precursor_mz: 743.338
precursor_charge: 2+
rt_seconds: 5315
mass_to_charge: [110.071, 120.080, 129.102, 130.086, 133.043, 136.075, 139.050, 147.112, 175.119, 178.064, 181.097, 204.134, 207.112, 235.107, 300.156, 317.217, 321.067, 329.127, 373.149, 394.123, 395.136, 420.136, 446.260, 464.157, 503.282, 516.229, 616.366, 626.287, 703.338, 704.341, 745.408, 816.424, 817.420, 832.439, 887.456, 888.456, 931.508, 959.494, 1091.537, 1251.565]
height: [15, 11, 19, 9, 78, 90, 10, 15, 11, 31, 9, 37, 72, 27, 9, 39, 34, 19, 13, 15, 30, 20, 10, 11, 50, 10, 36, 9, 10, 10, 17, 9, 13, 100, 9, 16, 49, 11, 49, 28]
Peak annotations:
mz,ion
147.112,y1 +K
204.134,y2 +G
317.217,y3 +L
446.260,y4 +E
503.282,y5 +G
616.366,y6 +L
745.408,y7 +E
832.439,y8 +S
931.508,y9 +V
1091.537,y10 +C(cam)
1251.565,y11 +C(cam)
626.287,y11++
235.107,b2 +AY
395.136,b3 +C(cam)
129.102,y1-H2O
130.086,y1-NH3
207.112,a2
300.156,internal ELG
321.067,internal C(cam)C(cam)
420.136,internal C(cam)C(cam)V
133.043,imm(C(cam))
136.075,imm(Y)
Interpretation: AYC(cam)C(cam)VSELGELGK
ID confidence: confident, 99%
Mods: carbamidomethylation on C3 and carbamidomethylation on C4
Matched intensity: 78%
Bonds covered: 11 of 12
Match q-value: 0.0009
Protein match: V-type proton ATPase 116 kDa subunit a 1 (Atp6v0a1, Q9Z1G4)
Location: 22-34
Species: Mus musculus
Cleavage: one end was not made by the enzyme
Order not fixed by the main ion series: A1-Y2

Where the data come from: Sampled organism(s): Mus musculus. Sample details: genotype: wild type. Digested with trypsin. The spectra come from Q Exactive Plus, and fragmentation was by HCD.